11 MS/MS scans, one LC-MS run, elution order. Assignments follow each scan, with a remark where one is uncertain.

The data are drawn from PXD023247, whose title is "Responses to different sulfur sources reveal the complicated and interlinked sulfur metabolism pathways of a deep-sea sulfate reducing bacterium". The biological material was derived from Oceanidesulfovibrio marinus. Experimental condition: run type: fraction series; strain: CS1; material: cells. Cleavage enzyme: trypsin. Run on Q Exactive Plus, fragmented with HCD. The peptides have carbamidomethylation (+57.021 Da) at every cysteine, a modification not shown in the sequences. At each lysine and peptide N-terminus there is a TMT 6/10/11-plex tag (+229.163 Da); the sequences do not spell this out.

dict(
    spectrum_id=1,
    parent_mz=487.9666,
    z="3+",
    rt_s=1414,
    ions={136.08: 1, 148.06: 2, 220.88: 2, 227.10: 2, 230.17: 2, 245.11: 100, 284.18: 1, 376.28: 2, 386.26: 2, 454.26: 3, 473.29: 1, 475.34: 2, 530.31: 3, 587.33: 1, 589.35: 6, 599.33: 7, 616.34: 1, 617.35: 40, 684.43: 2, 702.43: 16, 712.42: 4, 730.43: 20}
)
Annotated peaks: 136.08 imm. Y; 230.17 cleaved tag; 284.18 b3 2+; 376.28 y1; 454.26 b2; 475.34 y2
Top candidate: SHLVTGYVK
Chance of being right: 60%
Other contenders: another sequence or form, probability 40%

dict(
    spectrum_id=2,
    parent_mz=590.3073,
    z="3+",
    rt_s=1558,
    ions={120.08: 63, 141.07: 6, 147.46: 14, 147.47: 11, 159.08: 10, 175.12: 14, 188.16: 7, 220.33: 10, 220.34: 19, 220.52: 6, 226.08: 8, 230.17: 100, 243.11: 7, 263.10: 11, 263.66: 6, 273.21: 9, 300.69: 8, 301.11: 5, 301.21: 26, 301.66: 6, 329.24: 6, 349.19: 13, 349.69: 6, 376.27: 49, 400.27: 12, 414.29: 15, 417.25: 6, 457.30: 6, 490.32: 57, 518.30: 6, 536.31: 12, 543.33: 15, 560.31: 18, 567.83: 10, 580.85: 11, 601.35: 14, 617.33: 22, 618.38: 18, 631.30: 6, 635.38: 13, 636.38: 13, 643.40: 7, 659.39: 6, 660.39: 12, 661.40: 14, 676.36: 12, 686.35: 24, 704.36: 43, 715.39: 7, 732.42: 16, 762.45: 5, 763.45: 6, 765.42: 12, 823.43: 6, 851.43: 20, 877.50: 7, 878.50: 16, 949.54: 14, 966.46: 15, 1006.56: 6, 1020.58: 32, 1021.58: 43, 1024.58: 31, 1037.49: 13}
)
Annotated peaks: 120.08 imm. F; 230.17 cleaved tag; 301.11 internal-N[+0.9840]AN; 376.27 y1; 400.27 b2; 490.32 y2; 560.31 b3; 601.35 y3-NH3; 617.33 b4; 618.38 y3; 676.36 a5; 686.35 b5-H2O; 704.36 b5; 715.39 y4-NH3; 732.42 y4; 823.43 a6; 851.43 b6; 966.46 b7; 1037.49 b8
Top candidate: GLCGSFN[+0.9840]ANQNK
Chance of being right: 99%

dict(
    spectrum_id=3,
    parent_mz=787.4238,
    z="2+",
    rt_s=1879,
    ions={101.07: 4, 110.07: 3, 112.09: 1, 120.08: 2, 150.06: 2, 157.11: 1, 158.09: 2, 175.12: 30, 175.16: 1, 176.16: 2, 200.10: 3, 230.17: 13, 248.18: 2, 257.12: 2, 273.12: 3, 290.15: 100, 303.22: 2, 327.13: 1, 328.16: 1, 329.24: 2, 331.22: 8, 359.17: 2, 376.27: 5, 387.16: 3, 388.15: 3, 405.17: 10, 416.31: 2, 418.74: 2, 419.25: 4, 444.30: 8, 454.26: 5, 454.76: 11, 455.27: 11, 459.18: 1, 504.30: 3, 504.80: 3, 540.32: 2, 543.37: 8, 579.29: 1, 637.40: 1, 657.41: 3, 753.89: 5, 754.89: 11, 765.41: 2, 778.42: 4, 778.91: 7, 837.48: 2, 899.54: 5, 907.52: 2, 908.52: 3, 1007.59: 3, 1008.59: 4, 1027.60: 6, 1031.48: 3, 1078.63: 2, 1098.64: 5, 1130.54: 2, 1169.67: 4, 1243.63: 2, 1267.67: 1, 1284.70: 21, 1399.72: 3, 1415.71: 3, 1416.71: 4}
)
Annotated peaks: 101.07 imm. Q; 112.09 imm. R-NH3; 157.11 y1-H2O; 158.09 y1-NH3; 175.12 y1; 200.10 internal-QA; 230.17 cleaved tag; 273.12 y2-NH3; 290.15 y2; 303.22 a1; 331.22 b1; 387.16 y3-H2O; 388.15 y3-NH3; 405.17 y3; 416.31 a2; 444.30 b2; 459.18 y4-NH3; 543.37 b3; 657.41 b4; 778.42 precursor-H2O 2+; 778.91 precursor-NH3 2+; 899.54 b6; 1027.60 b7; 1031.48 y9; 1098.64 b8; 1130.54 y10; 1169.67 b9; 1243.63 y11; 1267.67 b10-NH3; 1284.70 b10; 1399.72 b11
Top candidate: TLVNELQAAN[+0.9840]DR
Chance of being right: 99%

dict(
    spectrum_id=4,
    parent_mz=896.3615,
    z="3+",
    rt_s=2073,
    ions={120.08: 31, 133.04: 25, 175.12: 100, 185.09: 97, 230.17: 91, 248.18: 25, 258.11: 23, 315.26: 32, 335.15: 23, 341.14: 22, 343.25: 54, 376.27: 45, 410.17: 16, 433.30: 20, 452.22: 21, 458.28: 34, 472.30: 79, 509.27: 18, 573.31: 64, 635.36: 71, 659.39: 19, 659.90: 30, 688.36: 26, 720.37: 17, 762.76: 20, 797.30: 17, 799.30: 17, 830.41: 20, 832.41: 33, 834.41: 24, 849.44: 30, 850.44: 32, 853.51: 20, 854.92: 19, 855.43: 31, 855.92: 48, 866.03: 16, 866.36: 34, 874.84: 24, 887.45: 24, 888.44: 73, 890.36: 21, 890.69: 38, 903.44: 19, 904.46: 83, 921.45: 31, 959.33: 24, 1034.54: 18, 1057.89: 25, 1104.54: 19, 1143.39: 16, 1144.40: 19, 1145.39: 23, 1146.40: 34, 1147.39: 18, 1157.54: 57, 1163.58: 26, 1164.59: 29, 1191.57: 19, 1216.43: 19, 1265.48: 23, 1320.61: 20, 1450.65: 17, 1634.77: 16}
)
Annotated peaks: 120.08 imm. F; 133.04 imm. C(cam); 175.12 y1; 230.17 cleaved tag; 315.26 a1; 335.15 y2; 343.25 b1; 458.28 b2; 573.31 b3; 720.37 b4; 762.76 y13 2+; 797.30 y7; 834.41 b5; 890.36 precursor-H2O 3+; 890.69 precursor-NH3 3+; 903.44 b6-H2O; 921.45 b6; 1034.54 b7; 1057.89 y18 2+; 1163.58 b8; 1164.59 b8 13C
Top candidate: IDDFNSLEQCAGECSSCGACR + a sodium ion in place of a proton (+21.982 Da) (site open)
Chance of being right: 90%

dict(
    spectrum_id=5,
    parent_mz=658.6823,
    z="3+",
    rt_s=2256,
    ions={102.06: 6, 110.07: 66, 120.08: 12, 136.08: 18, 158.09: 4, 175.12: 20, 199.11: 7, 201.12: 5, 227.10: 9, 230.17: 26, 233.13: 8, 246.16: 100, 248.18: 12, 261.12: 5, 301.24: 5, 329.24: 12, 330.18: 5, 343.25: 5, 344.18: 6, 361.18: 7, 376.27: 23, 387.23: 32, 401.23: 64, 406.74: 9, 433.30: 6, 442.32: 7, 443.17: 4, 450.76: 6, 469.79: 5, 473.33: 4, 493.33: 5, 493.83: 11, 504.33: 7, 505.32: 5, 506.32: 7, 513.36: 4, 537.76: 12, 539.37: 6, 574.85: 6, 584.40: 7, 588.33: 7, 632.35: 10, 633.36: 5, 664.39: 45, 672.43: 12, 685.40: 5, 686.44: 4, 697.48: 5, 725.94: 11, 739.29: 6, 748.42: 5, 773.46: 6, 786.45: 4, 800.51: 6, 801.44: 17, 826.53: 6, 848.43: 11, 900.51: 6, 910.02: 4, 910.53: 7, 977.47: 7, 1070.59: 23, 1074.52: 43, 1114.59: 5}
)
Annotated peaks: 102.06 imm. E; 110.07 imm. H; 136.08 imm. Y; 158.09 y1-NH3; 175.12 y1; 199.11 internal-PE-CO; 227.10 internal-PE; 230.17 cleaved tag; 343.25 b1; 401.23 b5 2+; 443.17 internal-PETD; 450.76 b6 2+; 506.32 b2; 537.76 y9 2+; 632.35 y5; 664.39 b4; 801.44 b5; 848.43 y7; 900.51 b6; 977.47 y8; 1074.52 y9
Top candidate: IYTGHVPETDWSALR
Chance of being right: 99%

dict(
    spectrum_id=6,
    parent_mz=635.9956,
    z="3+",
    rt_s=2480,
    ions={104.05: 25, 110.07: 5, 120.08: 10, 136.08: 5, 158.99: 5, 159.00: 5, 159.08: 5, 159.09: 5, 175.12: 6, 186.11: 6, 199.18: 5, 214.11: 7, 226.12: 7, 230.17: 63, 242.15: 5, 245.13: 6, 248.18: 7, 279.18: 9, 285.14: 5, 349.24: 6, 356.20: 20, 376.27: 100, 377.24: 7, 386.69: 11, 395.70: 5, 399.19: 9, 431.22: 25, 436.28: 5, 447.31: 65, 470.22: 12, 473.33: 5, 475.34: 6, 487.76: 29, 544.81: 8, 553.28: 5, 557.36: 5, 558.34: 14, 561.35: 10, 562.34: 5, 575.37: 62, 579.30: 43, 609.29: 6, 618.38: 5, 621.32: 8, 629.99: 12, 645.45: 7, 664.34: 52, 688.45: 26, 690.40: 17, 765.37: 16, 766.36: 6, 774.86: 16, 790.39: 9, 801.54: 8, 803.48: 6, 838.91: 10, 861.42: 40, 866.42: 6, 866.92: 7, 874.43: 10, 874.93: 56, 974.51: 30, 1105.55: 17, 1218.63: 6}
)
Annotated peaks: 120.08 imm. F; 159.09 imm. W; 230.17 cleaved tag; 349.24 a1; 376.27 y1; 377.24 b1; 561.35 y3; 579.30 b3; 629.99 precursor-H2O 3+; 664.34 y9 2+; 765.37 b4
Top candidate: FSDWITSEQGQK with a sodium ion in place of a proton (+21.982 Da); the site is not settled
Chance of being right: 30%
Other contenders: another sequence or form, probability 70%

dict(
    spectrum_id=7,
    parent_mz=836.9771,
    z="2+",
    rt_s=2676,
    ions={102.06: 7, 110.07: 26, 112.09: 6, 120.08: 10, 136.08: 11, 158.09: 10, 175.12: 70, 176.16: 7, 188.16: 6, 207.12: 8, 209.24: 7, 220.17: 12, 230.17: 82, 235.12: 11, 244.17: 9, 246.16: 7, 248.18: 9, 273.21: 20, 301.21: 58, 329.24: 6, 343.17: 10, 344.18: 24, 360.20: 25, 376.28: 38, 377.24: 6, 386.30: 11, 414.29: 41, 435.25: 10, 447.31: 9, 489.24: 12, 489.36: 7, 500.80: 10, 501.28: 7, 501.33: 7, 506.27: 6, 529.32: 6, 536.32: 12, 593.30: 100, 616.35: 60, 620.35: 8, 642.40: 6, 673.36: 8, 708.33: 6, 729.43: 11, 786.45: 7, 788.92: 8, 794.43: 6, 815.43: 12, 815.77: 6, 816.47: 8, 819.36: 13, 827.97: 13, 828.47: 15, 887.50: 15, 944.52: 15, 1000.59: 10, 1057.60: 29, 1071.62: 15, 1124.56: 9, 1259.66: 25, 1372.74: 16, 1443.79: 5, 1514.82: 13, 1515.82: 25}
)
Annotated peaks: 102.06 imm. E; 112.09 imm. R-NH3; 158.09 y1-NH3; 175.12 y1; 230.17 cleaved tag; 246.16 y2; 273.21 a1; 301.21 b1; 343.17 y3-NH3; 360.20 y3; 386.30 a2; 414.29 b2; 489.24 y4; 616.35 b4; 673.36 y6; 729.43 b5; 786.45 y7; 816.47 b6; 827.97 precursor-H2O 2+; 828.47 precursor-NH3 2+; 887.50 b7; 944.52 y9; 1000.59 b8; 1057.60 y10; 1071.62 b9; 1259.66 y12; 1372.74 y13
Top candidate: AISDISALAIENAR
Chance of being right: 99%

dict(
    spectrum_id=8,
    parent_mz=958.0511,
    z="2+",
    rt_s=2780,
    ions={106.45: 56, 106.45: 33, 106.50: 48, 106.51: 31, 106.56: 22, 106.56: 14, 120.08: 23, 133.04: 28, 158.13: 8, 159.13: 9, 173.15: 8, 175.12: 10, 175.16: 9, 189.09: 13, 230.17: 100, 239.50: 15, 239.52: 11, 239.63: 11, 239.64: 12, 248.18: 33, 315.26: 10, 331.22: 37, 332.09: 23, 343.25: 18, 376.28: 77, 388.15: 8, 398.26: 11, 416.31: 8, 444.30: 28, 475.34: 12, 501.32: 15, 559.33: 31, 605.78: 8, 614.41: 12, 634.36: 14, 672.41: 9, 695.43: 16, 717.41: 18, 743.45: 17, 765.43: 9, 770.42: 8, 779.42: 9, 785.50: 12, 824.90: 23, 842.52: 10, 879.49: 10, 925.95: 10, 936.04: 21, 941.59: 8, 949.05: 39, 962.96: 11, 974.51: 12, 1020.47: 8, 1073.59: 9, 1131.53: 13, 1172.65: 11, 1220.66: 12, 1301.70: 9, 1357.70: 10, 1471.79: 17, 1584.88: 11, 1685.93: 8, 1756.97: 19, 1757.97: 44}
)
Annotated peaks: 230.17 cleaved tag; 331.22 b1; 376.28 y1; 416.31 a2; 444.30 b2; 475.34 y2; 501.32 b3; 614.41 b4; 695.43 y4; 743.45 b5; 842.52 b6; 941.59 b7; 949.05 precursor-H2O 2+; 974.51 y7; 1073.59 y8; 1172.65 y9; 1220.66 b10; 1301.70 y10; 1471.79 y12; 1584.88 y13
Top candidate: TIGLEVVGAEGYVK and a sodium ion in place of a proton (+21.982 Da), position not fixed by the fragments
Chance of being right: 90%

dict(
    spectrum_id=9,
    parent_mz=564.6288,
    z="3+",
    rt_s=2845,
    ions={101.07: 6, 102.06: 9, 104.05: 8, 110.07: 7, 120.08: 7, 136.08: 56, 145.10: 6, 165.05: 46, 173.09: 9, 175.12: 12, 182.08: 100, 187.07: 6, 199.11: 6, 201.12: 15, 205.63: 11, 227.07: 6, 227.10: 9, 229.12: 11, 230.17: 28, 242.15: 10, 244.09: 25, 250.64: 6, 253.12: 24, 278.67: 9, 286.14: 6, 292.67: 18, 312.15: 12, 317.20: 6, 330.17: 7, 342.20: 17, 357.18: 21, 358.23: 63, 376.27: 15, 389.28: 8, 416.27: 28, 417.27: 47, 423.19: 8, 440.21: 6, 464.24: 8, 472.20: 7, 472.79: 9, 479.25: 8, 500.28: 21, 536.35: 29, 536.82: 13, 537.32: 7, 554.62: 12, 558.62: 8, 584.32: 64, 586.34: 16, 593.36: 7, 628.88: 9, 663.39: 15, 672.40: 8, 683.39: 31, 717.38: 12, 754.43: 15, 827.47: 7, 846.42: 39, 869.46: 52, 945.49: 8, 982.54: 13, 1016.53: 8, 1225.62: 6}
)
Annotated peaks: 101.07 imm. Q; 102.06 imm. E; 136.08 imm. Y; 182.08 y1; 230.17 cleaved tag; 253.12 y2; 286.14 internal-VAD; 312.15 internal-DLT-H2O; 330.17 internal-DLT; 357.18 internal-DLQ; 358.23 b1; 472.20 internal-DLQD; 558.62 precursor-H2O 3+; 584.32 b3; 683.39 b4; 754.43 b5; 869.46 b6; 982.54 b7; 1225.62 b9
Top candidate: QPEVADLQDLTAY
Chance of being right: 99%

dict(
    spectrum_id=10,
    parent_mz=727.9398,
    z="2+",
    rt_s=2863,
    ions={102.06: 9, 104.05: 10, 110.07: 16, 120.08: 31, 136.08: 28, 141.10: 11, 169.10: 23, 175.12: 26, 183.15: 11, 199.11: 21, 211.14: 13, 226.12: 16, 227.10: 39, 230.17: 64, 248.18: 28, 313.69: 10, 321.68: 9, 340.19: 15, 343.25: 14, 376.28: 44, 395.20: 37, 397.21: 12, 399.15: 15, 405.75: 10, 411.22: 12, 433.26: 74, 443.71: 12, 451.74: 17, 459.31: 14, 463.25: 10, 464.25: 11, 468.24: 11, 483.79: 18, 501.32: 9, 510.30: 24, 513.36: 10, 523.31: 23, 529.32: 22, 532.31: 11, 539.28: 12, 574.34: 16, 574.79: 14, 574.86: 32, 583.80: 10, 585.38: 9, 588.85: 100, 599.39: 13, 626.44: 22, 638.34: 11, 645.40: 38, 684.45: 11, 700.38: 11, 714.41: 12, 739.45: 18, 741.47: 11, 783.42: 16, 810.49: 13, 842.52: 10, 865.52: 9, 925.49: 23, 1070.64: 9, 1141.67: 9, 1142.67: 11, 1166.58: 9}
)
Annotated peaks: 175.12 y1; 230.17 cleaved tag; 343.25 b1; 599.39 y5; 626.44 b4; 714.41 y6; 741.47 b5
Top candidate: LALVN[+0.9840]DIIPTR
Chance of being right: 35%
Other contenders: another sequence or form, probability 65%

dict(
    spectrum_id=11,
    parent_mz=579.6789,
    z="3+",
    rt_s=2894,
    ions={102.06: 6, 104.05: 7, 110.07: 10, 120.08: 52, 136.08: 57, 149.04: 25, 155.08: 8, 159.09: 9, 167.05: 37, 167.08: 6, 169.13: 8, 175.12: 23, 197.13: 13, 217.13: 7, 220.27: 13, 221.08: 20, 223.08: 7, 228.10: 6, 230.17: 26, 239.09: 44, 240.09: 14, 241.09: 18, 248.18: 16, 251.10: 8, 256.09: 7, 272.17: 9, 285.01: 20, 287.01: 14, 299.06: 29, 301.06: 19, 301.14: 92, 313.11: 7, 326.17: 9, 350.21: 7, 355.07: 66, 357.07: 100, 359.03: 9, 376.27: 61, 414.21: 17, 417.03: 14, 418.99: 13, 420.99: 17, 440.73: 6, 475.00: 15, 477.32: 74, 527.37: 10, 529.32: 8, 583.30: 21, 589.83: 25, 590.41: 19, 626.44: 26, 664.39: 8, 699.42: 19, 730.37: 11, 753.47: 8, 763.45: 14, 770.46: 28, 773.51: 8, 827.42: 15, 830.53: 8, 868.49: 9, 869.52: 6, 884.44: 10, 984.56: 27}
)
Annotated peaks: 102.06 imm. E; 136.08 imm. Y; 230.17 cleaved tag; 376.27 y1; 477.32 y2; 529.32 b3; 590.41 y3; 699.42 b5; 753.47 y4; 770.46 b6; 868.49 y5; 984.56 b8
Top candidate: GLELGAVDYITK
Chance of being right: 99%